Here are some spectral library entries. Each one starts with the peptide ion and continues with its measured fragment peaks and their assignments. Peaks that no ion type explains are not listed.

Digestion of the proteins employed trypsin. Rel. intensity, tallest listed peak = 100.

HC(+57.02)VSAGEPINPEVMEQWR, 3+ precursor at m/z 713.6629
227.103 11 internal EP
298.100 13 b2
325.184 26 internal PIN
361.197 10 y2
379.148 8 b3-H2O
419.686 17 b8++
489.248 12 y3
555.245 7 b5
594.780 11 y9++
612.254 11 b6
618.300 10 y4
723.281 9 b7-H2O
741.299 100 b7
749.339 26 y5
838.347 3 b8
848.401 43 y6
951.434 17 b9
959.449 7 y7-H2O
977.457 13 y7
1048.463 3 b10-NH3
1065.475 19 b10
1074.511 80 y8
1188.548 19 y9
Match confidence: 99%